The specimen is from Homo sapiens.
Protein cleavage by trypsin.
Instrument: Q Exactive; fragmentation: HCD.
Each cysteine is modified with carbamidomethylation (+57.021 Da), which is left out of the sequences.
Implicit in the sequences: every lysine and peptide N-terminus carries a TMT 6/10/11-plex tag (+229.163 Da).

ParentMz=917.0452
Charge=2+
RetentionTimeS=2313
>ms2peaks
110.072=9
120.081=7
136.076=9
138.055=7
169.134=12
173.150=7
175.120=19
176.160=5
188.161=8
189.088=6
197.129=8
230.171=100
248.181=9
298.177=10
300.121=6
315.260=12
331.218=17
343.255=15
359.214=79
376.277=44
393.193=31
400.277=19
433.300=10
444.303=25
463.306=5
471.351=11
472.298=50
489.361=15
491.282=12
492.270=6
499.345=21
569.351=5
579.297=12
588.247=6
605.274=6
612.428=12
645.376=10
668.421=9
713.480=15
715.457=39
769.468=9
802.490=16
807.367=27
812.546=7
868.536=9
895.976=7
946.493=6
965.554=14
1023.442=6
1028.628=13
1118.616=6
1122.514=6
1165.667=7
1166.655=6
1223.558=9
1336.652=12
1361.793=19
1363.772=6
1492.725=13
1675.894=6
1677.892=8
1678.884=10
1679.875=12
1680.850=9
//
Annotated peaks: 230.171 -> whole tag, 359.214 -> b1, 472.298 -> b2, 376.277 -> y1, 715.457 -> y4, 444.303 -> a2, 1361.793 -> y10, 331.218 -> a1, 802.490 -> y5, 489.361 -> y2, 965.554 -> y6, 471.351 -> y2-H2O, 298.177 -> PVT internal, 668.421 -> b4, 769.468 -> b5, 136.076 -> immonium Y, 868.536 -> b6, 1165.667 -> y8, 569.351 -> b3
Peptide: EIPVTVYSPEIK (very strong, 99%)
PTMs: only the fixed ones | Elemental formula: C80[13C]8H143N15[15N]2O24 | Theoretical neutral mass: 1832.0701 Da | Mass error: +3.1 ppm | Cleavages seen: 10 of 11 | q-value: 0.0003 | Taxon: Homo sapiens | Order not fixed by the main ion series: P9-E10
Probably mixed in: LGVLTVTDTTPDSMR [z=2] - 175.120 -> y1, 393.193 -> y3, 400.277 -> b2, 499.345 -> b3, 605.274 -> y5, 612.428 -> b4, 713.480 -> b5, 807.367 -> y7, 812.546 -> b6, 1023.442 -> y9, 1028.628 -> b8, 1122.514 -> y10, 1223.558 -> y11, 1336.652 -> y12